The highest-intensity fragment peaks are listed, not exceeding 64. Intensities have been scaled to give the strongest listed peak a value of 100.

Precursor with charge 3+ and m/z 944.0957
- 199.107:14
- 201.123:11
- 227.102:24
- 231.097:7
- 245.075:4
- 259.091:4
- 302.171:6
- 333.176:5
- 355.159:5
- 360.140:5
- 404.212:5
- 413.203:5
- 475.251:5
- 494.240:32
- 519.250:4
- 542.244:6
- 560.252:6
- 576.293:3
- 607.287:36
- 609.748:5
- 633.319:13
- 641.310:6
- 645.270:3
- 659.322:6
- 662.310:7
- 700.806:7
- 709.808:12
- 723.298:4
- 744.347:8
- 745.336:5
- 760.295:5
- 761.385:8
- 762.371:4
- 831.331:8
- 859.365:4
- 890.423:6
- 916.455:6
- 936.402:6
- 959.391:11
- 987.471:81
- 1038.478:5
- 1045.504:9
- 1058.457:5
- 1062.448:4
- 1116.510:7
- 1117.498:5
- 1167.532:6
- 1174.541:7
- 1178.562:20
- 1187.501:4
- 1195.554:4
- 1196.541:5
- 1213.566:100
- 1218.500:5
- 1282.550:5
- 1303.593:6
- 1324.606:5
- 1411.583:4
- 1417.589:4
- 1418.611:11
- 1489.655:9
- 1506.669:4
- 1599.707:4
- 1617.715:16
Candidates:
1. SLTEEVKEEEEDAQPEPEQGTAAGEK - almost certain, 99%
Elemental formula: C116H184N30O52
Monoisotopic mass: 2829.2676 Da
Explained intensity: 81%
Bond coverage: 20 of 25
Neutral mass: 2829.265 Da
Peak labels:
m/z 333.176: y3
m/z 404.212: y4
m/z 475.251: y5
m/z 576.293: y6
m/z 633.319: y7
m/z 761.385: y8
m/z 890.423: y9
m/z 987.471: y10
m/z 494.240: y10²⁺
m/z 1116.510: y11
m/z 1213.566: y12
m/z 607.287: y12²⁺
m/z 201.123: b2
m/z 302.171: b3
m/z 560.252: b5
m/z 659.322: b6
m/z 916.455: b8
m/z 1045.504: b9
m/z 1174.541: b10
m/z 1303.593: b11
m/z 1418.611: b12
m/z 709.808: b12²⁺
m/z 1489.655: b13
m/z 745.336: b13²⁺
m/z 1617.715: b14
m/z 744.347: y8-NH3
m/z 1195.554: y12-H2O
m/z 1196.541: y12-NH3
m/z 1324.606: y13-NH3
m/z 662.310: y13-H2O²⁺
m/z 413.203: b4-H2O
m/z 542.244: b5-H2O
m/z 641.310: b6-H2O
m/z 700.806: b12-H2O²⁺
m/z 1599.707: b14-H2O
m/z 199.107: internal PE-CO
m/z 227.102: internal PE
m/z 231.097: internal TE
m/z 245.075: internal ED
m/z 259.091: internal EE
m/z 355.159: internal QPE
m/z 360.140: internal TEE

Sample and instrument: The sample is from Homo sapiens. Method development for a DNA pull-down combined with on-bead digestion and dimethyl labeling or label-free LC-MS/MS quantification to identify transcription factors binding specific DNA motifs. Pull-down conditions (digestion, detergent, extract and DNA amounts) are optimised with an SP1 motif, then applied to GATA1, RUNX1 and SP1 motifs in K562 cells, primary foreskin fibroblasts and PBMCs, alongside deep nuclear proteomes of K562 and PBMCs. Sample conditions: strain: K562; treatment: none (nuclear proteome); extract: nuclear extract, FASP digest; method: label-free, SAX fractionation; fraction: SAX pH 3. Fragmentation was carried out by HCD.